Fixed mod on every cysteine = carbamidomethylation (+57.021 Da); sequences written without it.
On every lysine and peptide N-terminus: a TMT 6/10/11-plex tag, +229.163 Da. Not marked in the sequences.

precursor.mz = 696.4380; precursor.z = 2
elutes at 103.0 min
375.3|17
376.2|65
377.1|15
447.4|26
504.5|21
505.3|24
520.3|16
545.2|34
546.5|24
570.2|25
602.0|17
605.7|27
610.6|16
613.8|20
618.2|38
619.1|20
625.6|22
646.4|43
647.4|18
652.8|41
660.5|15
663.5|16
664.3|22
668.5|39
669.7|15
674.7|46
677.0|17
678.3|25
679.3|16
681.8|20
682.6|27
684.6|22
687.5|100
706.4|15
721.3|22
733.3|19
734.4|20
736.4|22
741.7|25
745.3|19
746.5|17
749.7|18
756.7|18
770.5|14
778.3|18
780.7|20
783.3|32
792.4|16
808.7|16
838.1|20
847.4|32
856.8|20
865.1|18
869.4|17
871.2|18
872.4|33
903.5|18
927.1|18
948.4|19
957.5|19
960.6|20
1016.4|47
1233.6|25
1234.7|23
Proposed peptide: AMLTSLGLK
Reliability: very high
Modified residues: only the fixed ones | Calculated mass: 1390.8624 Da | Cleavages seen: 6 of 8 | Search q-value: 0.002 | Source protein: CAP-Gly domain-containing linker protein 4 (CLIP4, Q8N3C7) | Organism: Homo sapiens
Ions assigned: 376.2 [y1] | 377.1 [y1 isotope] | 545.2 [b3] | 546.5 [y3 or y8^2+] | 646.4 [b4] | 647.4 [b4 isotope] | 687.5 [parent-H2O^2+] | 733.3 [b5] | 847.4 [y6] | 903.5 [b7] | 960.6 [y7] | 1016.4 [b8]

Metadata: Species sampled: Homo sapiens. Protease: trypsin. Instrument = Orbitrap Fusion Lumos; fragmentation = CID. The fragment scans are low resolution (about ±0.5 m/z).